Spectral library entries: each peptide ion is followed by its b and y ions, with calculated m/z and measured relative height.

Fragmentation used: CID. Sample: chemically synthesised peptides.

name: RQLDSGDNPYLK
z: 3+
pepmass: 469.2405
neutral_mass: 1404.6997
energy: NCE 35
mz_array: [143.087,147.113,212.134,257.143,260.197,260.660,285.167,300.659,317.682,329.169,375.195,386.683,398.251,403.706,423.260,443.704,447.222,492.231,504.735,513.278,520.313,561.277,573.762,600.310,625.307,630.304,634.356,657.331,749.383,772.358,806.404,886.401,893.436,983.454,1008.463,1146.517]
intensity_array: [1,326,20,116,130,290,108,174,347,89,243,565,234,212,193,343,440,37,34,293,825,100,182,170,42,999,502,105,227,130,101,32,58,2,4,3]
ann: ["b2^2","y1","y3^2","b4^2","y2","y4^2","b2","b5^2","y5^2","b6^2","y6^2","b7^2","b3","y7^2","y3","b8^2","y8^2","b9^2","y9^2","b4","y4","y10^2","b10^2","b5","y11^2","b11^2","y5","b6","y6","b7","y7","b8","y8","b9","y9","b10"]

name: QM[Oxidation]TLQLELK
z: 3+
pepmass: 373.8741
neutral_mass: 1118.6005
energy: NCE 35
mz_array: [147.113,195.123,251.665,260.197,276.101,315.695,377.149,389.239,422.761,490.233,496.278,502.324,618.292,630.382,731.376,860.418]
intensity_array: [357,15,58,886,67,150,21,200,358,128,986,798,999,10,27,18]
ann: ["y1","y3^2","y4^2","y2","b2","y5^2","b3","y3","y7^2","b4","y8^2","y4","b5","y5","b6","b7"]

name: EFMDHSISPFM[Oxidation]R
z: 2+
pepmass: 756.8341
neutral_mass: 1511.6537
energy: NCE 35
mz_array: [277.118,322.154,374.142,408.159,427.215,469.223,474.200,495.745,522.726,523.186,553.258,566.276,596.261,618.779,653.308,660.245,669.778,692.313,766.392,853.424,860.361,947.393,990.483,1044.446,1105.510,1191.514,1236.550,1338.549]
intensity_array: [49,30,26,18,41,44,21,305,11,44,103,462,31,289,999,435,60,393,268,747,335,255,302,23,127,22,41,70]
ann: ["b2","y2","b6^2","b3","y7^2","y3","b8^2","y8^2","b9^2","b4","y9^2","y4","b10^2","y10^2","y5","b5","b11^2","y11^2","y6","y7","b7","b8","y8","b9","y9","b10","y10","b11"]

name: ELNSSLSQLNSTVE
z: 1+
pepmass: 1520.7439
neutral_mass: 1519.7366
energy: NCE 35
mz_array: [444.209,531.241,549.251,644.325,662.336,731.357,790.394,859.416,877.426,972.500,990.510,1077.542,1086.543,1164.574,1173.575,1274.622,1278.617,1373.691,1391.701]
intensity_array: [3,13,4,28,50,34,114,160,199,379,38,47,310,90,302,370,125,999,18]
ann: ["b4","b5","y5","b6","y6","b7","y7","b8","y8","b9","y9","y10","b10","y11","b11","b12","y12","b13","y13"]